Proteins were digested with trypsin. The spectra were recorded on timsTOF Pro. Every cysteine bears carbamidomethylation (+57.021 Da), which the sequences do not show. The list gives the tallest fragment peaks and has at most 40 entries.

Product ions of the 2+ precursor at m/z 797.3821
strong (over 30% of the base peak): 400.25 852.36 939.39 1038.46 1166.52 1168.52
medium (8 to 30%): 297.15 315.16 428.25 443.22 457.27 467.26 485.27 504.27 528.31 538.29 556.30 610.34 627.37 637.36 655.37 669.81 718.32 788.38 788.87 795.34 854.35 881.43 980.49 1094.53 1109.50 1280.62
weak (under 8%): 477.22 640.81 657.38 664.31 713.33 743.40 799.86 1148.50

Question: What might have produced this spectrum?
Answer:
1. GLSGIGAVSGMCTLDR | 99%

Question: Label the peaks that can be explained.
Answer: 297.15 b4-H2O; 315.16 b4; 400.25 a5; 428.25 b5; 457.27 a6; 467.26 b6-H2O; 485.27 b6; 504.27 y4; 528.31 a7; 538.29 b7-H2O; 556.30 b7; 627.37 a8; 637.36 b8-H2O; 655.37 b8; 664.31 y5; 788.38 precursor-H2O++; 788.87 precursor-NH3++; 795.34 y6; 852.36 y7; 939.39 y8; 1038.46 y9; 1109.50 y10; 1148.50 y11-H2O; 1166.52 y11

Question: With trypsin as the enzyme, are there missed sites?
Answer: No missed cleavages.